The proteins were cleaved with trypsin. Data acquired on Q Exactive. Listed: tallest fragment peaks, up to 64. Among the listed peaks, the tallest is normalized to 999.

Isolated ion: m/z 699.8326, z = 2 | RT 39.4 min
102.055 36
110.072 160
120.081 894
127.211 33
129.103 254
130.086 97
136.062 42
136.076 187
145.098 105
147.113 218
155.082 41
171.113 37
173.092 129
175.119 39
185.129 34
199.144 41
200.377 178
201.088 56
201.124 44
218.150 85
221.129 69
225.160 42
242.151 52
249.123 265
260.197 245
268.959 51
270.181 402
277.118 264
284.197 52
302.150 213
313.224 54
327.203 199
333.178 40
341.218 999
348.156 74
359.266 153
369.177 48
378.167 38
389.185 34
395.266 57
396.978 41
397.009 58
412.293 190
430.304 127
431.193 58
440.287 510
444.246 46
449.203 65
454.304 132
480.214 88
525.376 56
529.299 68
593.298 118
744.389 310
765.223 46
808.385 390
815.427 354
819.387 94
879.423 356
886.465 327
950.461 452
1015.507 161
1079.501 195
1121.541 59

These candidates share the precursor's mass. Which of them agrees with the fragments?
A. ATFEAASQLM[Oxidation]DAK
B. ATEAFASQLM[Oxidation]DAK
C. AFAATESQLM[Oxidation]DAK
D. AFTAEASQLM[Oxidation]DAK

Select A (ATFEAASQLM[Oxidation]DAK). How many b and y ions match? 11 for A, 8 for B, 6 for C and 8 for D.

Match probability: 99%
Annotated peaks: 102.06 -> immonium E; 120.08 -> immonium F; 129.10 -> y1-18; 130.09 -> y1-17; 145.10 -> a2; 147.11 -> y1; 155.08 -> b2-18; 173.09 -> b2; 201.12 -> y2-17; 218.15 -> y2; 302.15 -> b3-18; 333.18 -> y3; 348.16 -> int FEA; 378.17 -> int TFE; 389.19 -> int QLM[Oxidation]; 431.19 -> b4-18; 449.20 -> b4; 480.21 -> y4; 529.30 -> y5-64; 593.30 -> y5; 744.39 -> y7-64; 808.39 -> y7; 815.43 -> y8-64; 879.42 -> y8; 886.47 -> y9-64; 950.46 -> y9; 1015.51 -> y10-64; 1079.50 -> y10